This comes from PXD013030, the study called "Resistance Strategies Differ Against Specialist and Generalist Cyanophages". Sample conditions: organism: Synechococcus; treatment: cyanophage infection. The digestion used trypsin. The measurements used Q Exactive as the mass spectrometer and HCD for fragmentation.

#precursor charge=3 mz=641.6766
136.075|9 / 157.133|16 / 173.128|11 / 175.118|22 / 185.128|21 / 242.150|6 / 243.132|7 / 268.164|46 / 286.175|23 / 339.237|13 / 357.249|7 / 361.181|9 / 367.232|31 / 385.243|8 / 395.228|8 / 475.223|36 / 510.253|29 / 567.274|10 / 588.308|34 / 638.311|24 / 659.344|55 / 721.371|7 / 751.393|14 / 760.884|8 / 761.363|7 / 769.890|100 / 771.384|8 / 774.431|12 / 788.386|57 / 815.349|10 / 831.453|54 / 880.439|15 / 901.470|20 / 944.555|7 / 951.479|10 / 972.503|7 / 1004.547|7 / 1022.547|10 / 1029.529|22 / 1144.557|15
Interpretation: IATVPPSLN(deam)GALEALNADR
P(correct): 99%
Lower-ranked matches: n/a
Formula: C83H139N23O29
Calculated mass: 1922.0109 Da
Precursor error: -1.5 ppm
Explained intensity: 75%
Backbone bonds with an ion: 14 of 18
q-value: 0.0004
Marked peaks: {"157.133": "a2", "175.118": "y1", "185.128": "b2", "242.150": "internal GAL", "243.132": "internal LE", "268.164": "b3-H2O", "286.175": "b3", "357.249": "a4", "361.181": "y3", "367.232": "b4-H2O", "385.243": "b4", "395.228": "internal TVPP", "475.223": "y4", "510.253": "internal PPSLN(deam)", "567.274": "internal PPSLN(deam)G", "588.308": "y5", "659.344": "y6", "721.371": "y14²⁺", "760.884": "y15-H2O²⁺", "769.890": "y15²⁺", "788.386": "y7", "901.470": "y8", "972.503": "y9", "1022.547": "b11", "1029.529": "y10", "1144.557": "y11"}